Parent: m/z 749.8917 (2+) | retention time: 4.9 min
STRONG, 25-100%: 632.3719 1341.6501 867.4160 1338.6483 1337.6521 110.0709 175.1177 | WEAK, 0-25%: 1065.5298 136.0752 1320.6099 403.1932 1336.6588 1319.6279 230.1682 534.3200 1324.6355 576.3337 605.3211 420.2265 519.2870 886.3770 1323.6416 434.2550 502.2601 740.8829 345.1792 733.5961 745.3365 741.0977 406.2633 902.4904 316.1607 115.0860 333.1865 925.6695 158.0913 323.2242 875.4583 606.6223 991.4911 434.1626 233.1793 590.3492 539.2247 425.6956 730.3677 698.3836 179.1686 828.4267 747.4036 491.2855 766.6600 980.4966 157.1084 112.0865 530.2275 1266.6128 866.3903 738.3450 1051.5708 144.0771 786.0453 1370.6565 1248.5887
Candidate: (tmtpro)-EGNFDIVSGTR
Estimated confidence: confident
Chemical formula: C58[13C]7H104N16[15N]2O22; Error: -4.0 ppm; Matched intensity: 44%; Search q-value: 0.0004; Protein: Dolichol-phosphate mannosyltransferase subunit 1 (DPM1, O60762); Location: 137-147; Organism: Homo sapiens; Neutral mass: 1497.769 Da; Stretches of unproven order: G9-T10
Assignments: 632.3719 y6 | 867.4160 b5 | 175.1177 y1 | 1065.5298 y10 | 403.1932 y4-NH3 | 605.3211 b3 | 420.2265 y4 | 519.2870 y5 | 434.2550 b1 | 502.2601 y5-NH3 | 740.8829 parent-H2O 2+ | 345.1792 int. VSGT | 406.2633 a1 | 316.1607 y3-NH3 | 333.1865 y3 | 158.0913 y1-NH3 | 991.4911 y9-NH3 | 730.3677 y7-NH3 | 747.4036 y7 | 491.2855 b2 | 980.4966 b6 | 157.1084 y1-H2O | 112.0865 immonium R-NH3

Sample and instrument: Biological source: Homo sapiens. Recorded for this sample: run type: fraction series; material: spinal cord tissue; extract: high-pH reversed-phase peptide fraction; fraction: 62. The peptides result from digestion with trypsin. The peptide ions were fragmented by HCD; the mass spectrometer was Orbitrap Astral.